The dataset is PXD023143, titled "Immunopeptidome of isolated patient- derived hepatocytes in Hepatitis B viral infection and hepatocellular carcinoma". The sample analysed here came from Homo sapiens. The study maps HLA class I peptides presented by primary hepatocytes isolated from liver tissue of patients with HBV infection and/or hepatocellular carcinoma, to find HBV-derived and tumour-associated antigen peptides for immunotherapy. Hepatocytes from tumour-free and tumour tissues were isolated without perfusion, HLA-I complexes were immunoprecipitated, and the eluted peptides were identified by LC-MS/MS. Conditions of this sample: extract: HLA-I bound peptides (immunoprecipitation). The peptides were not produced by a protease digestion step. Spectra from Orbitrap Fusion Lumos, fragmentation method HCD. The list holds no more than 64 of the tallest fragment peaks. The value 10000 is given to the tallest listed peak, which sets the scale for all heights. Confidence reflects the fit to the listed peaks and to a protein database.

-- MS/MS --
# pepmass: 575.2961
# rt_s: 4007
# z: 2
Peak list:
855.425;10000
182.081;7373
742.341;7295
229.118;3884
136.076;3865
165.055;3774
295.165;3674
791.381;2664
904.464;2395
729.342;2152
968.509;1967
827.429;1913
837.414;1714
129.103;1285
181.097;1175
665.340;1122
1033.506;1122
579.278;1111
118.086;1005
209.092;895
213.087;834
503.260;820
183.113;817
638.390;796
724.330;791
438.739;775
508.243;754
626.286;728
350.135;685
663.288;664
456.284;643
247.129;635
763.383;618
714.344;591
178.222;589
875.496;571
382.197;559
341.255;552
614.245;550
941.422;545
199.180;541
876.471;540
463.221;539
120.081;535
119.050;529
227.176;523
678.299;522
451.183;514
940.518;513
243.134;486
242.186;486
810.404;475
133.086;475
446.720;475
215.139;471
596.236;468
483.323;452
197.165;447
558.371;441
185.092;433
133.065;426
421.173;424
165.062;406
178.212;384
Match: KTYDAYILY, 0.99
Elemental formula: C56H80N10O16
Theoretical neutral mass: 1148.5754 Da
Explained intensity: 52%
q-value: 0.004
Precursor neutral mass: 1148.578 Da
Order not fixed by the main ion series: K1-D4
Peak labels: 136.076 = immonium Y | 182.081 = y1 | 199.180 = int IL-CO | 227.176 = int IL | 295.165 = y2 | 350.135 = int YDA | 451.183 = int TYDA | 463.221 = int DAYI | 508.243 = b4 | 579.278 = b5 | 714.344 = a6 | 724.330 = b6-H2O | 742.341 = b6 | 827.429 = a7 | 837.414 = b7-H2O | 855.425 = b7 | 940.518 = a8 | 968.509 = b8